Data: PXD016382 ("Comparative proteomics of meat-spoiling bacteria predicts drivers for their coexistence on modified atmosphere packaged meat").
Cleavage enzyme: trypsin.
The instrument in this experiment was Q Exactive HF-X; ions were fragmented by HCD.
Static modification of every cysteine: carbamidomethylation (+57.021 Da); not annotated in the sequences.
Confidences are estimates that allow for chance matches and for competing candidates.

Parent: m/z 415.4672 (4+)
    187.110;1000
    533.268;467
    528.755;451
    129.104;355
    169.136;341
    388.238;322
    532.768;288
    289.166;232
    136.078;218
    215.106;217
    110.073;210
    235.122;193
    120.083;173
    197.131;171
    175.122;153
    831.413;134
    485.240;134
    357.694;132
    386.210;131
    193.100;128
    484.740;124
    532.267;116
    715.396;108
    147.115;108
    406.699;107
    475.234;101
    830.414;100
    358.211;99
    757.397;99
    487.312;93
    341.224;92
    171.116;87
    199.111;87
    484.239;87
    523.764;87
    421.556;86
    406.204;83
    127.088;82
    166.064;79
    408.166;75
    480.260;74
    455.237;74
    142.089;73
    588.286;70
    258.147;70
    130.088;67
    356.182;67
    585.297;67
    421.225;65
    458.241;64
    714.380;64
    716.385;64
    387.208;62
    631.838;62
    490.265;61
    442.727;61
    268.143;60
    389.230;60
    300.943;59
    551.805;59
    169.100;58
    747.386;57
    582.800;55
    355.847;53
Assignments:
147.115: y1
490.265: y4
480.260: y13³⁺
747.386: b7
442.727: b8²⁺
528.755: b10²⁺
585.297: b11²⁺
129.104: y1-H2O
130.088: y1-NH3
258.147: y2-NH3
386.210: y3-NH3
757.397: y7-H2O
533.268: y10-NH3²⁺
193.100: a2
110.073: imm. H
136.078: imm. Y
Peptide: GYRAEGIHGDLSQQK
Probability: 90%
Calculated monoisotopic mass: 1657.8172 Da
Explained intensity: 30%
Cleavages seen: 6 of 14
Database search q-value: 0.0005
Precursor neutral mass: 1657.840 Da